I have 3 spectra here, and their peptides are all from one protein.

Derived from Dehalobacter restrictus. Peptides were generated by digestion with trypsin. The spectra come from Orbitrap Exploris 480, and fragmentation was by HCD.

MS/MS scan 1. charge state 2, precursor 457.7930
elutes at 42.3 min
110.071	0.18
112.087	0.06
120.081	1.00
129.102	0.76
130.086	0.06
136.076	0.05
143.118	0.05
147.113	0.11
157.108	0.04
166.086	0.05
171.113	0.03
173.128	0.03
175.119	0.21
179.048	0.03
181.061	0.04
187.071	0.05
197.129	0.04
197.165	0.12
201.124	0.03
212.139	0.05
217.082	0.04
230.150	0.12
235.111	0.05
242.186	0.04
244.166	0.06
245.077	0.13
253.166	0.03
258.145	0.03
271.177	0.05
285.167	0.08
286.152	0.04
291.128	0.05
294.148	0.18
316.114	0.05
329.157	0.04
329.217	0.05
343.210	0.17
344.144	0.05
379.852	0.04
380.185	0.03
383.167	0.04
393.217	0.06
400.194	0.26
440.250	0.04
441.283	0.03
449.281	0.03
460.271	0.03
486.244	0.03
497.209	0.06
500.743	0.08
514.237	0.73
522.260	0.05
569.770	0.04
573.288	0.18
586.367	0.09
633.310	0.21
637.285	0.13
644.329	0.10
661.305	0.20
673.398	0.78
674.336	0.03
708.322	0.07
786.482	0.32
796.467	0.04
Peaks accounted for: 175.119 = y1+, 586.367 = y5+, 673.398 = y6+, 786.482 = y7+, 242.186 = b2+, 329.217 = b3+, 157.108 = y1-H2O+, 286.152 = y2-NH3+, 449.281 = prec-NH3++, 112.087 = imm R-NH3
Peptide: KISGLIQR
Probability: 0.95
Looks chimeric with: RQDNFADEVM[Oxidation]K (3+, m/z 456.88): 147.113 = y1+, 285.167 = b2+, 294.148 = y2+, 393.217 = y3+, 400.194 = b3+, 514.237 = b4+, 522.260 = y4+, 637.285 = y5+, 661.305 = b5+, 708.322 = y6+

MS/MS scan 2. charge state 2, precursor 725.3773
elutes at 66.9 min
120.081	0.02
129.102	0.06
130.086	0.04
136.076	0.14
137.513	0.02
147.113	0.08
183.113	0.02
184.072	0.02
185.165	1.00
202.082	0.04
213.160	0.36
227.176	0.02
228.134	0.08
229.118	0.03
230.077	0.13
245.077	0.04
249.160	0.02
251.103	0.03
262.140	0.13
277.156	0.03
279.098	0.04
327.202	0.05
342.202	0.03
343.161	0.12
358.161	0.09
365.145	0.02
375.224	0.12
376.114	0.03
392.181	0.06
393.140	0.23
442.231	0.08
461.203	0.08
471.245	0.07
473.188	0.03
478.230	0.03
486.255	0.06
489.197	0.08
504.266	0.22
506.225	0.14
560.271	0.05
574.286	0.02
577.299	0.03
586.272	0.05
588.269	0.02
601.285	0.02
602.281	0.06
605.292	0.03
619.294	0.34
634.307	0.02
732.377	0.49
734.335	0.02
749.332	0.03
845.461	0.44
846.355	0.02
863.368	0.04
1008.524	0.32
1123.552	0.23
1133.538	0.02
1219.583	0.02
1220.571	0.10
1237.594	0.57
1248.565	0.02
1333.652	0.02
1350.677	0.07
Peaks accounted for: 147.113 = y1+, 262.140 = y2+, 375.224 = y3+, 504.266 = y4+, 619.294 = y5+, 732.377 = y6+, 845.461 = y7+, 1008.524 = y8+, 1123.552 = y9+, 1237.594 = y10+, 1350.677 = y11+, 213.160 = b2+, 327.202 = b3+, 442.231 = b4+, 605.292 = b5+, 129.102 = y1-H2O+, 130.086 = y1-NH3+, 486.255 = y4-H2O+, 601.285 = y5-H2O+, 1219.583 = y10-H2O+, 1220.571 = y10-NH3+, 1333.652 = y11-NH3+, 588.269 = b5-NH3+, 185.165 = a2+, 577.299 = a5+, 202.082 = int ND-CO, 227.176 = int LL, 228.134 = int LN, 229.118 = int LD, 230.077 = int ND, 245.077 = int DE, 249.160 = int YL-CO, 251.103 = int DY-CO, 277.156 = int YL, 279.098 = int DY, 342.202 = int LLD, 343.161 = int LND, 358.161 = int LDE, 392.181 = int DYL, 393.140 = int NDY, 471.245 = int LLDE, 473.188 = int DELD, 506.225 = int LNDY, 136.076 = imm Y
Peptide: VLNDYLLDELDK
Probability: 0.99

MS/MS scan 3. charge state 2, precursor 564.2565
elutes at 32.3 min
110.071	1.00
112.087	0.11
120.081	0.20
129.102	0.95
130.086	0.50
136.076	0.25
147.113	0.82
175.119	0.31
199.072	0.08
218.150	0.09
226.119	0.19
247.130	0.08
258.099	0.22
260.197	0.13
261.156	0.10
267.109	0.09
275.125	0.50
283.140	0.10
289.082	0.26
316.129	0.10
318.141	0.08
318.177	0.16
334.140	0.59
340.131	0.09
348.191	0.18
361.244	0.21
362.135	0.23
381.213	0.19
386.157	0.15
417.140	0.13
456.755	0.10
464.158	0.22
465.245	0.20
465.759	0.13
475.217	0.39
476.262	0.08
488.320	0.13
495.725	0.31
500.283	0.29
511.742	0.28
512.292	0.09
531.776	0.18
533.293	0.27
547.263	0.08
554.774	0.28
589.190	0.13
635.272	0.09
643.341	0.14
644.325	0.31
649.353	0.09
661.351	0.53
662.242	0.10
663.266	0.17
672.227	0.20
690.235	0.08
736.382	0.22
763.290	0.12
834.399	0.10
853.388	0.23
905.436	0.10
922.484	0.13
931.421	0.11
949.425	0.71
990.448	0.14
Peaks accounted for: 147.113 = y1+, 261.156 = y2+, 318.177 = y3+, 465.245 = y4+, 853.388 = y7+, 990.448 = y8+, 495.725 = y8++, 275.125 = b2+, 663.266 = b5+, 129.102 = y1-H2O+, 130.086 = y1-NH3+, 386.157 = b3-H2O+, 247.130 = a2+, 635.272 = a5+, 110.071 = imm H, 120.081 = imm F
Peptide: HHEC[Carbamidomethyl]VFGNK
Probability: 0.99

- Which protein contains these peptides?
  Global transcriptional regulator CodY (codY, A0A857DFZ3).

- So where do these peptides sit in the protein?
  KISGLIQR (10-17), HHECVFGNK (103-111), VLNDYLLDELDK (246-257).

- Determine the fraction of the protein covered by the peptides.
  Coverage 11% (29/263 residues).